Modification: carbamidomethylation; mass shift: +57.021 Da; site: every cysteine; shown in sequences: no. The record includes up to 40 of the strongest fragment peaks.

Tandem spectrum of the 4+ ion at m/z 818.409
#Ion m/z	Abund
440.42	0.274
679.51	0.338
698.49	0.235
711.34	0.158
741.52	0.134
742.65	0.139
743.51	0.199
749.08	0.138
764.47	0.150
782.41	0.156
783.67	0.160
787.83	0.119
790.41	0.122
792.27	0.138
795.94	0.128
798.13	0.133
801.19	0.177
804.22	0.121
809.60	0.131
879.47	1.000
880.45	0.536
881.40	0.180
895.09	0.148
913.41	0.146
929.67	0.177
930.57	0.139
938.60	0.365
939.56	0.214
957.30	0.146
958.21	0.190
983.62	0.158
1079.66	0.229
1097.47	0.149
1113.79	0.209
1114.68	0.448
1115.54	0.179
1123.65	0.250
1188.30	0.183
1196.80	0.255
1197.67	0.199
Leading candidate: YEIEHCLANKVGLNFSPGQSFPASQAHLR (high)
Theoretical neutral mass: 3269.6040 Da
Share of listed intensity explained: 44%
Bond coverage: 7 of 28
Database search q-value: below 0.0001
Neutral mass: 3269.607 Da
Matched peaks:
440.42 → y8(2+)
679.51 → b11(2+)
698.49 → y13(2+)
711.34 → y6
764.47 → b13(2+) or y7-18
782.41 → y7
879.47 → y8
880.45 → y8+i
895.09 → b15(2+)
938.60 → b16(2+)
1079.66 → b19(2+)
1196.80 → b21(2+)

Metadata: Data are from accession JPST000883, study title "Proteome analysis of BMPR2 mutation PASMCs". This one is from Mus musculus. Conditions of this sample: material: pulmonary artery smooth muscle cells; genotype: BMPR2 mutant, PERK conditional knockout; treatment: hypoxia. Enzyme used for proteolysis: trypsin. The mass spectrometer used for acquisition was Orbitrap Fusion ETD. Expect fragment mass errors of up to 0.5 m/z.